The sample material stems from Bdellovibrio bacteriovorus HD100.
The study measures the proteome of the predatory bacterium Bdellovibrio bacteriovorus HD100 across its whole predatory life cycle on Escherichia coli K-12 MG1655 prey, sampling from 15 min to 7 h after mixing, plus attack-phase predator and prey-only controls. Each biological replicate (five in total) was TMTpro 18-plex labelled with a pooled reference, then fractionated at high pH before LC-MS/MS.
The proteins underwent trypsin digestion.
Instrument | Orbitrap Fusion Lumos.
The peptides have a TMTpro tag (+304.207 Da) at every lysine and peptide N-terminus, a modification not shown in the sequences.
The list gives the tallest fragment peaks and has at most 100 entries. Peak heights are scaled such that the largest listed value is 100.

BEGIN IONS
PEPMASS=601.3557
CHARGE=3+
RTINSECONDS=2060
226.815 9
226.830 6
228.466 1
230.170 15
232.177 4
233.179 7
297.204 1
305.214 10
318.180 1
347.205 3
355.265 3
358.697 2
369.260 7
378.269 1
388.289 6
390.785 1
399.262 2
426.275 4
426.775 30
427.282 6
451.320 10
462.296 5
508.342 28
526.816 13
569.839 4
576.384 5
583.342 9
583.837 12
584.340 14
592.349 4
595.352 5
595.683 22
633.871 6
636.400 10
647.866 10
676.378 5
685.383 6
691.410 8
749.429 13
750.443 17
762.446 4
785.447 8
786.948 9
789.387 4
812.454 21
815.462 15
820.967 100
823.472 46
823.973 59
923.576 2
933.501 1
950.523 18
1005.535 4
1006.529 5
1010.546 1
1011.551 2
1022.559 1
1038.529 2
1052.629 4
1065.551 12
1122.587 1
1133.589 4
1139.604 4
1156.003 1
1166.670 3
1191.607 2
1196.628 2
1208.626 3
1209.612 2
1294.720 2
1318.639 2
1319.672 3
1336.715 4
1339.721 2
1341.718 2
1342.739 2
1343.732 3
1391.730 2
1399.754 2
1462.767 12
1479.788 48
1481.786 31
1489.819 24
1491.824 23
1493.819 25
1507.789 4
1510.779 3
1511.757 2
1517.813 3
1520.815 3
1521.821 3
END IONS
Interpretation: KDAENQGK
Confidence in the match: near certain
Calculated monoisotopic mass: 1801.0515 Da; Precursor error: -3.5 ppm; Explained intensity: 28%; Bonds covered: 7 of 7; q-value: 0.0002; Organism: Bdellovibrio bacteriovorus; Measured neutral mass: 1801.045 Da; Order not fixed by the main ion series: none
Assignments: whole tag = 305.21 | b1(2+) = 369.26 | b2(2+) = 426.78 | y1 = 451.32 | b3(2+) = 462.30 | y2 = 508.34 | b4(2+) = 526.82 | b5(2+) = 583.84 | b5(2+) M+1 = 584.34 | p-H2O(3+) = 595.35 | p-NH3(3+) = 595.68 | y3 = 636.40 | b6(2+) = 647.87 | b7(2+) = 676.38 | y4 = 750.44 | b3 = 923.58 | y6-NH3 = 933.50 | y6 = 950.52 | b4 = 1052.63 | y7 = 1065.55 | b5 = 1166.67 | b6 = 1294.72